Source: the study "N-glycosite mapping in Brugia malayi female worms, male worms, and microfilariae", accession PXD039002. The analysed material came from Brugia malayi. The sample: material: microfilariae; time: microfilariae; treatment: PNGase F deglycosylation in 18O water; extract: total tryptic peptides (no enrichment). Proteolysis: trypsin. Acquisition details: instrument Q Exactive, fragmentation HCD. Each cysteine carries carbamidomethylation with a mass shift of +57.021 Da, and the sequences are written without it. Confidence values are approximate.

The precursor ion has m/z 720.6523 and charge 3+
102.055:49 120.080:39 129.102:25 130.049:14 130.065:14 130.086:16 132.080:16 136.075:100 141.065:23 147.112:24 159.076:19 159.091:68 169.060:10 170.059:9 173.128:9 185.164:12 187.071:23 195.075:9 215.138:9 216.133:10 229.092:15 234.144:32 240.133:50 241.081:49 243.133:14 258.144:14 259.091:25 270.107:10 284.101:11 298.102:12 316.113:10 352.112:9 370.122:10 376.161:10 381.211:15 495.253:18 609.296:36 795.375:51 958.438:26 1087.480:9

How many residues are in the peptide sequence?
Its length is 18 residues.

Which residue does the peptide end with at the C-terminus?
K, that is, lysine.

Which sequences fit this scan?
GTVLEGEEEEEYWNNFSK (near certain)

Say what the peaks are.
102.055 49 imm. E
120.080 39 imm. F
129.102 25 y1-H2O
130.049 14 unassigned
130.065 14 unassigned
130.086 16 y1-NH3
132.080 16 unassigned
136.075 100 imm. Y
141.065 23 b2-H2O
147.112 24 y1
159.076 19 b2
159.091 68 imm. W
169.060 10 int. EG-H2O
170.059 9 unassigned
173.128 9 unassigned
185.164 12 unassigned
187.071 23 int. EG
195.075 9 unassigned
215.138 9 int. LE-CO
216.133 10 y2-H2O
229.092 15 int. NN
234.144 32 y2
240.133 50 b3-H2O
241.081 49 int. EE-H2O
243.133 14 int. LE
258.144 14 b3
259.091 25 int. EE
270.107 10 unassigned
284.101 11 unassigned
298.102 12 int. EGE-H2O
316.113 10 int. EGE
352.112 9 unassigned
370.122 10 unassigned
376.161 10 int. NNF
381.211 15 y3
495.253 18 y4
609.296 36 y5
795.375 51 y6
958.438 26 y7
1087.480 9 y8

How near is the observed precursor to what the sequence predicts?
From the calculated m/z, 720.6516, an error of +0.9 ppm follows.

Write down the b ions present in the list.
b2 and b3.

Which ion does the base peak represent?
Assignment for m/z 136.075: imm. Y, i.e. the immonium ion of tyrosine.

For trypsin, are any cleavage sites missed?
It has none.